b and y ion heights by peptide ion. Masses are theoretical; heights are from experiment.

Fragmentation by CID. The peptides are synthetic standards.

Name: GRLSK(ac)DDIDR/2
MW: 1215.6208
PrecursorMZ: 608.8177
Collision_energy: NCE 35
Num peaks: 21
175.119 16 y1
214.130 3 b2
290.146 4 y2
292.679 2 b5(2+)
317.146 3 y5(2+)
403.230 64 y3
414.246 3 b4
445.714 1 y7(2+)
464.248 1 b8(2+)
502.256 2 y8(2+)
518.257 54 y4
580.307 3 y9(2+)
584.352 8 b5
633.284 10 y5
699.378 59 b6
803.389 7 y6
814.405 96 b7
890.421 12 y7
927.489 10 b8
1003.505 12 y8
1042.516 100 b9

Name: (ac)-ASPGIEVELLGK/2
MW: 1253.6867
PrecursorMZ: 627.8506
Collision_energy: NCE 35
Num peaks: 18
204.134 3 y2
317.218 2 y3
355.161 3 b4
430.302 3 y4
468.245 4 b5
527.811 100 y10(2+)
559.345 3 y5
571.327 41 y11(2+)
597.288 3 b6
658.413 4 y6
696.356 1 b7
787.456 11 y7
825.399 2 b8
900.540 2 y8
938.483 3 b9
957.562 2 y9
1051.567 10 b10
1054.614 4 y10

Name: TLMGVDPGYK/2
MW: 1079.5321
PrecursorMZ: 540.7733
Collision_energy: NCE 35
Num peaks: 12
215.139 30 b2
346.180 6 b3
403.201 5 b4
433.707 30 y8(2+)
464.250 19 y4
490.250 1 y9(2+)
502.269 9 b5
579.277 16 y5
617.296 14 b6
678.346 7 y6
735.367 41 y7
866.408 100 y8

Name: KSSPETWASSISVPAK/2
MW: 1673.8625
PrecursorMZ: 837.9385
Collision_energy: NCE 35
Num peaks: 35
303.166 3 b3
315.203 79 y3
414.271 7 y4
444.217 14 b8(2+)
487.733 2 b9(2+)
501.303 10 y5
529.262 5 b5
531.249 1 b10(2+)
573.811 1 y11(2+)
614.387 4 y6
630.309 5 b6
631.307 3 b12(2+)
680.841 1 b13(2+)
686.859 16 y13(2+)
701.419 8 y7
729.367 4 b14(2+)
730.375 8 y14(2+)
764.886 3 b15(2+)
773.891 2 y15(2+)
788.451 25 y8
816.389 23 b7
859.488 22 y9
887.426 9 b8
974.458 5 b9
1045.568 19 y10
1061.490 3 b10
1146.615 23 y11
1174.574 14 b11
1261.606 7 b12
1275.658 4 y12
1360.674 100 b13
1372.711 29 y13
1459.743 8 y14
1528.764 6 b15
1546.775 15 y15

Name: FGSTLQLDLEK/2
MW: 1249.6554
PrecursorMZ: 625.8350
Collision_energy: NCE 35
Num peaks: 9
504.266 8 y4
506.261 2 b5
617.350 100 y5
634.320 1 b6
745.409 7 y6
747.404 3 b7
858.493 2 y7
975.515 11 b9
1104.557 4 b10

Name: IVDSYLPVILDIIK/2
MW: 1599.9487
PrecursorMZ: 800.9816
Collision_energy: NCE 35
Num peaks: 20
328.187 3 b3
415.219 4 b4
488.308 6 y4
578.282 14 b5
593.876 2 y10(2+)
601.392 3 y5
691.366 30 b6
694.905 1 y12(2+)
714.476 7 y6
744.440 33 y13(2+)
788.419 1 b7
813.544 2 y7
910.597 100 y8
1000.571 2 b9
1023.681 44 y9
1113.655 5 b10
1186.745 9 y10
1273.777 4 y11
1388.804 15 y12
1454.850 2 b13

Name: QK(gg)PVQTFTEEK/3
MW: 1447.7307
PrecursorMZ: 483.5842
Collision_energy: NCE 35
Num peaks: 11
276.155 1 y2
348.195 6 b5(2+)
377.685 2 y6(2+)
398.719 2 b6(2+)
441.714 2 y7(2+)
472.253 100 b7(2+)
506.246 4 y4
567.325 1 b4
651.820 1 b10(2+)
653.314 3 y5
754.362 6 y6

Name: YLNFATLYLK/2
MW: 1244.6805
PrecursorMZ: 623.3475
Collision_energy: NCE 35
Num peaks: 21
260.197 5 y2
277.155 19 b2
319.200 1 y5(2+)
354.718 2 y6(2+)
391.198 11 b3
423.260 12 y3
428.252 2 y7(2+)
485.274 10 y8(2+)
536.344 10 y4
538.266 22 b4
541.816 4 y9(2+)
609.303 14 b5
637.392 13 y5
708.429 26 y6
710.351 4 b6
823.435 4 b7
855.497 27 y7
969.540 100 y8
986.498 6 b8
1082.625 6 y9
1099.582 13 b9

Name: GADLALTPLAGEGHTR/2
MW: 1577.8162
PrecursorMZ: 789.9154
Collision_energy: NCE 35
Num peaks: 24
357.177 3 b4
413.226 1 y3
428.214 7 b5
469.246 3 y9(2+)
470.247 6 y4
519.770 2 y10(2+)
541.298 9 b6
576.312 1 y11(2+)
599.290 2 y5
611.831 4 y12(2+)
642.346 19 b7
656.311 12 y6
668.373 3 y13(2+)
725.886 2 y14(2+)
727.348 7 y7
840.432 2 y8
852.483 2 b9
923.520 4 b10
937.485 100 y9
1038.533 44 y10
1109.584 2 b12
1151.617 17 y11
1222.654 6 y12
1303.664 2 b14

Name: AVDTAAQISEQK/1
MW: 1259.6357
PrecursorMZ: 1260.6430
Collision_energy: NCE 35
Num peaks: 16
387.187 1 b4
458.225 6 b5
491.246 22 y4
529.262 11 b6
604.330 35 y5
657.320 22 b7
732.389 21 y6
770.404 48 b8
803.426 37 y7
857.436 16 b9
874.463 9 y8
975.511 100 y9
986.479 11 b10
1090.537 42 y10
1114.537 12 b11
1189.606 3 y11

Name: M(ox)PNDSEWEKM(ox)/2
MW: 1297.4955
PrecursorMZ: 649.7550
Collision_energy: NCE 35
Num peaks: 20
245.095 7 b2
294.148 24 y2
359.138 3 b3
413.176 3 y6(2+)
423.191 21 y3
474.165 10 b4
527.711 3 y8(2+)
561.197 3 b5
567.232 7 b9(2+)
576.237 14 y9(2+)
609.270 100 y4
690.240 10 b6
738.313 7 y5
825.345 21 y6
876.319 10 b7
940.372 17 y7
1005.362 24 b8
1054.415 21 y8
1133.457 21 b9
1151.467 7 y9